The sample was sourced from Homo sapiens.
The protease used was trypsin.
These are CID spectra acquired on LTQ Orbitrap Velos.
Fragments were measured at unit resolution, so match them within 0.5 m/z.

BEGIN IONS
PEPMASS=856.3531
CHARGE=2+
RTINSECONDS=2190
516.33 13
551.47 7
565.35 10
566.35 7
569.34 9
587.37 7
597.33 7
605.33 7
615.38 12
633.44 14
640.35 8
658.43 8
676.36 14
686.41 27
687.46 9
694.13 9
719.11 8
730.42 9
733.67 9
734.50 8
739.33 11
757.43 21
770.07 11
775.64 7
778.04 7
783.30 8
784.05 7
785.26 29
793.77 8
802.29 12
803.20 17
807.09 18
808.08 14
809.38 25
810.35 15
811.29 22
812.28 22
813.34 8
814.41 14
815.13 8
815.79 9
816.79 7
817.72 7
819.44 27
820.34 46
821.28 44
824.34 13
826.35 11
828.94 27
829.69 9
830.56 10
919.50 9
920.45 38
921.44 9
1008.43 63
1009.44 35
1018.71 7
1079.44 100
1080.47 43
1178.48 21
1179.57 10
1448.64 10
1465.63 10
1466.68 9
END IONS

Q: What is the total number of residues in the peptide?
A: Residue count: 14.

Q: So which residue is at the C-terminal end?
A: Arginine [R].

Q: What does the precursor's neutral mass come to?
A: By the relation M = (m/z − 1.00728) × 2, M is 1710.692 Da.

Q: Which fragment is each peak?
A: 516.33 is b5-H2O, 565.35 is y3, 605.33 is a6, 615.38 is b6-H2O, 633.44 is b6, 640.35 is y10++, 676.36 is y4-H2O or a7, 686.41 is b7-H2O, 687.46 is b7-H2O isotope, 694.13 is y4, 733.67 is y12++, 757.43 is b8-H2O, 775.64 is b8, 807.09 is y13++, 809.38 is y5, 810.35 is y5 isotope, 920.45 is y6-NH3, 921.44 is y6-NH3 isotope, 1008.43 is y7, 1009.44 is y7 isotope, 1018.71 is b10, 1079.44 is y8, 1080.47 is y8 isotope, 1178.48 is y9, 1179.57 is y9 isotope, 1448.64 is y12-NH3, 1465.63 is y12, 1466.68 is y12 isotope

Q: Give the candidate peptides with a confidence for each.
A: VM[Oxidation]EGTVAAQDEFY[Phospho]R
Assignment confidence: 99%

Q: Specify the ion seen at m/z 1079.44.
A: The ion y8 gives the peak at m/z 1079.44; it corresponds to the last 8 residues (AAQDEFYR), charge 1+.